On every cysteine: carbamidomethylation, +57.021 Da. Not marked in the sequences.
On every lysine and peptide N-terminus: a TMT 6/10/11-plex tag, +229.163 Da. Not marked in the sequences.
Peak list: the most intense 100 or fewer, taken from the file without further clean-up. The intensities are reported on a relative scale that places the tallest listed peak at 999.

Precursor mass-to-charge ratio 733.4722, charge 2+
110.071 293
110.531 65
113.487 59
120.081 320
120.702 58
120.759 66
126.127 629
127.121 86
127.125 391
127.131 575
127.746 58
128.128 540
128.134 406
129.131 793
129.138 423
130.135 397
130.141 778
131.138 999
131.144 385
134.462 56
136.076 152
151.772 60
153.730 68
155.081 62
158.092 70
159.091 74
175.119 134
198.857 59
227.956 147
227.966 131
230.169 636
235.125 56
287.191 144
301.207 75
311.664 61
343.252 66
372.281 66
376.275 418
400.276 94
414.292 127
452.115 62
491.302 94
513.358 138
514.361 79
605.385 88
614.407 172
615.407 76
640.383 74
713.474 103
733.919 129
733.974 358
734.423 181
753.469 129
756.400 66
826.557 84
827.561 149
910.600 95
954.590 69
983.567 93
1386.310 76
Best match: GILTVLTYK
Match confidence: very strong, 99%
PTMs: only the fixed ones; Calculated monoisotopic mass: 1464.9321 Da; Mass error: -1.6 ppm; Explained intensity: 71%; Bond coverage: 7 of 8; Source protein: Farnesyl pyrophosphate synthase (Fpps, Q7KN61); Residues: 130-138
Annotated peaks: 376.275 [y1]; 640.383 [y3]; 753.469 [y4]; 287.191 [b1]; 400.276 [b2]; 513.358 [b3]; 614.407 [b4]; 713.474 [b5]; 826.557 [b6]; 372.281 [a2]; 136.076 [imm. Y]; 230.169 [cleaved tag]; 126.127 [tag reporter]; 127.121 [tag reporter]; 127.125 [tag reporter]; 127.131 [tag reporter]; 128.128 [tag reporter]; 128.134 [tag reporter]; 129.131 [tag reporter]; 129.138 [tag reporter]; 130.135 [tag reporter]; 130.141 [tag reporter]; 131.138 [tag reporter]; 131.144 [tag reporter]; 514.361 [b3 isotope]; 615.407 [b4 isotope]

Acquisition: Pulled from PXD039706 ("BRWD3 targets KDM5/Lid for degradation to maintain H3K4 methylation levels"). Species: Drosophila melanogaster. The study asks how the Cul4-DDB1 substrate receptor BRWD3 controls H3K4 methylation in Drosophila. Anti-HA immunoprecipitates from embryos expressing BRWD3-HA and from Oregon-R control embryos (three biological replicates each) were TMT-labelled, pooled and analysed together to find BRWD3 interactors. Sample conditions: material: embryos; time: 18-24 h after egg laying; extract: anti-HA immunoprecipitation; mixed conditions: BRWD3-HA IP and Oregon-R control IP, 3 replicates each. For digestion, trypsin was used. Mass spectrometer Orbitrap Fusion, fragmentation HCD.